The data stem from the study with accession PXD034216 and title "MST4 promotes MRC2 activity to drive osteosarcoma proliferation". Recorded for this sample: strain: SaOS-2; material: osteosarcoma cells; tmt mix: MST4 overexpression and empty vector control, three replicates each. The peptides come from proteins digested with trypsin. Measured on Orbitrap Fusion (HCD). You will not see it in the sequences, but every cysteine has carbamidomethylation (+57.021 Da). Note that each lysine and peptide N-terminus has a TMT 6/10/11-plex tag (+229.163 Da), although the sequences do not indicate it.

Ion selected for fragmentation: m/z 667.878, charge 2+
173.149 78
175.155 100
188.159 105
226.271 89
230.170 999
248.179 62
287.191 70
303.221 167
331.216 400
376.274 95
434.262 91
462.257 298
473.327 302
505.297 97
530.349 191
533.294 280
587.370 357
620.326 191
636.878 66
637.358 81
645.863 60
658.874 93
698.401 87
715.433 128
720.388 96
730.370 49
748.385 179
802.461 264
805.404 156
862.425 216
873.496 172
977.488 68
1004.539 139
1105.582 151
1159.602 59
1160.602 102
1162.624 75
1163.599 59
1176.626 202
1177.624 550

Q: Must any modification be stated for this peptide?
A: None to report.

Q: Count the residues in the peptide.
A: Residues: 9.

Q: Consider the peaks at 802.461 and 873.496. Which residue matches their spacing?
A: That is a gap of 71.035, so it matches alanine (A) (residue mass 71.037).

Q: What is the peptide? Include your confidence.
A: TMASQGGPK, probability 99%

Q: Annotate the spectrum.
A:
intact tag 230.17
a1 303.22
b1 331.22
y1 376.27
a2 434.26
b2 462.26
y2 473.33
a3 505.30
y3 530.35
b3 533.29
y4 587.37
b4 620.33
precursor-H2O++ 658.87
y5-NH3 698.40
y5 715.43
a5 720.39
b5-H2O 730.37
b5 748.39
y6 802.46
b6 805.40
b7 862.43
y7 873.50
y8 1004.54